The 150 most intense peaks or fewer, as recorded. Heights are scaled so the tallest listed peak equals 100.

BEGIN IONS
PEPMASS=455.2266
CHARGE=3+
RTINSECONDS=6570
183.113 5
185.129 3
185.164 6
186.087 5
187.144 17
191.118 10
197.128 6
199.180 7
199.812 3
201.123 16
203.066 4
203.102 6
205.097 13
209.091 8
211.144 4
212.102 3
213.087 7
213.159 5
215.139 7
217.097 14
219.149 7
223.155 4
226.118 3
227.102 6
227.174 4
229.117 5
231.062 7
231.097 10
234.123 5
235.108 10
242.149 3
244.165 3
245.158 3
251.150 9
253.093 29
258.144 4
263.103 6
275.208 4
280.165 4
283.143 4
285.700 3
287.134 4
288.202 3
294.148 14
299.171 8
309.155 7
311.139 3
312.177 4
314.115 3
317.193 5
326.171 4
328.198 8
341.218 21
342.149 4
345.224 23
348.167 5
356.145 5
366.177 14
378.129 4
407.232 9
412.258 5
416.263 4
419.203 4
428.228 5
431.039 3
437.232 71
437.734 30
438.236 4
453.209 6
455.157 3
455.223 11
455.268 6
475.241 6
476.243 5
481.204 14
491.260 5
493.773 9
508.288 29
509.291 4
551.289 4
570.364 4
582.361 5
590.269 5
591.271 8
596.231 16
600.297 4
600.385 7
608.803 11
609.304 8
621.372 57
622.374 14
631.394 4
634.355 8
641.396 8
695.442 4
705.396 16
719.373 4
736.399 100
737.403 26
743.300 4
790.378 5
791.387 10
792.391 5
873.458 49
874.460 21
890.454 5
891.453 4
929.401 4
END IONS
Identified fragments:
| m/z | ion |
|---|---|
| 201.123 | int. DI-CO |
| 203.066 | int. DD-CO |
| 223.155 | int. IH-CO |
| 229.117 | int. DI |
| 231.062 | int. DD |
| 235.108 | a2 |
| 251.150 | int. IH |
| 253.093 | int. HD |
| 263.103 | b2 |
| 288.202 | y2 |
| 328.198 | y3-NH3 |
| 345.224 | y3 |
| 366.177 | int. DIH |
| 378.129 | b3 |
| 428.228 | y7-H2O++ |
| 437.232 | y7++ |
| 437.734 | y7++ iso1 |
| 438.236 | y7++ iso2 |
| 455.223 | prec+++ |
| 481.204 | int. DDIH |
| 491.260 | y4-NH3 |
| 493.773 | y8++ |
| 508.288 | y4 |
| 509.291 | y4 iso1 |
| 551.289 | y9++ |
| 608.803 | y10++ |
| 609.304 | y10++ iso1 |
| 621.372 | y5 |
| 622.374 | y5 iso1 |
| 719.373 | y6-NH3 |
| 736.399 | y6 |
| 737.403 | y6 iso1 |
| 743.300 | b6 |
| 873.458 | y7 |
| 874.460 | y7 iso1 |
Candidates:
- FDDIHDLYGIR - 99%
PTMs: none; Chemical formula: C62H90N16O19; Precursor mass error: +0.8 ppm; Matched intensity: 58%; Cleavages seen: 9 of 10; Protein: GTP pyrophosphokinase (relA, Q8KC80); Position in protein: 263-273

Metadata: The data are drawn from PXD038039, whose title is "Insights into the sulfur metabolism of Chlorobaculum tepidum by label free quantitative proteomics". Taxon: Chlorobaculum tepidum TLS. Recorded for this sample: material: whole cell lysate; time: 40 hours post incubation. The protease used was trypsin. Fragmentation = HCD.